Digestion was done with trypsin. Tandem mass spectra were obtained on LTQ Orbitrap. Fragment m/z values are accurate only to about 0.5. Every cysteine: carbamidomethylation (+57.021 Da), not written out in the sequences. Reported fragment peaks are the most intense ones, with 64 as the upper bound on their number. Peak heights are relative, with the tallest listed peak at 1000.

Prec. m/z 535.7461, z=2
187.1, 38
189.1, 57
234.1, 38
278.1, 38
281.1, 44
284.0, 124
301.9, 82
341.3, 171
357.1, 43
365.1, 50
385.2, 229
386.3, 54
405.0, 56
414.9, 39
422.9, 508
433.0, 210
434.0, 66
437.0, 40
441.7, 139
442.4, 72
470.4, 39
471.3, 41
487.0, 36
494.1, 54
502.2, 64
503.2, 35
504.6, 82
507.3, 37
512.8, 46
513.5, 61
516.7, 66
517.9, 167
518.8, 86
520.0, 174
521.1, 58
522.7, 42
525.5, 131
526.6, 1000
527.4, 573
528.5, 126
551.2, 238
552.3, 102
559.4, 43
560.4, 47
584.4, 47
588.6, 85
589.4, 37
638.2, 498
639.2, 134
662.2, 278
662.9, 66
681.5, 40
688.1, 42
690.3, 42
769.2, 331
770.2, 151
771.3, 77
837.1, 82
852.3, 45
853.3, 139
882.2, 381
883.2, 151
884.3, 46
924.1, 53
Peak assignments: 234.1 [y2 +SK] | 365.1 [y3 +M] | 494.1 [y4 +E] | 551.2 [y5 +G] | 638.2 [y6 +S] | 769.2 [y7 +M] | 385.2 [y7²⁺] | 882.2 [y8 +L] | 441.7 [y8²⁺] | 189.1 [b2 +ST] | 301.9 [b3 +L] | 433.0 [b4 +M] | 520.0 [b5 +S] | 837.1 [b8 +GEM] | 924.1 [b9 +S] | 284.0 [b3-H2O] | 414.9 [b4-H2O] | 502.2 [b5-H2O] | 688.1 [b7-H2O] | 405.0 [a4] | 526.6 [parent-H2O²⁺] | 434.0 [b4 isotope] | 521.1 [b5 isotope] | 552.3 [y5 isotope] | 639.2 [y6 isotope] | 770.2 [y7 isotope] | 883.2 [y8 isotope]
Possible peptides: {"STLMSGEMSK": "99%"}
Mods: none; Monoisotopic mass: 1069.4784 Da; Error: -0.7 ppm; Bonds covered: 8 of 9; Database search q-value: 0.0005; Measured neutral mass: 1069.478 Da; Stretches of unproven order: S1-T2